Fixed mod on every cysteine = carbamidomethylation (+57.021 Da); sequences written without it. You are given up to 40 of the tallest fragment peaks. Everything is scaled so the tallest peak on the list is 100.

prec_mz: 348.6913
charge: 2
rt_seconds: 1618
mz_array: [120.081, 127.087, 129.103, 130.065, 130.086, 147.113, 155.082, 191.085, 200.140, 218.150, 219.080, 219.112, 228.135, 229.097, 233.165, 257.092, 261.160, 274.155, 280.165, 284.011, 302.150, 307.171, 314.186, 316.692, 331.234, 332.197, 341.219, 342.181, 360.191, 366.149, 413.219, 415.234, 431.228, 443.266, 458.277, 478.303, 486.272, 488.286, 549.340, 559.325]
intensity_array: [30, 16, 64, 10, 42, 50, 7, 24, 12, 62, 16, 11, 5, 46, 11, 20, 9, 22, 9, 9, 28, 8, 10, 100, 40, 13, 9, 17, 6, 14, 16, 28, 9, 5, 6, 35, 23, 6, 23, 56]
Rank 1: M(ox)AFLAK
Confidence: moderate
Lower-ranked matches: M(ox)AFIAK (very low)
I/L variants: identical fragment masses.
Ion assignments, assuming the first:
147.113 y_1
218.150 y_2
331.234 y_3
478.303 y_4
549.340 y_5
219.080 b_2
366.149 b_3
129.103 y_1-18
130.086 y_1-17
200.140 y_2-18
155.082 b_2-64
302.150 b_3-64
415.234 b_4-64
486.272 b_5-64
191.085 a_2
316.692 prec-64(2+)
332.197 internal AFL
120.081 imm(F)

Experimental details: The material is from Homo sapiens. Digestion was done with trypsin. The peptide ions were fragmented by HCD.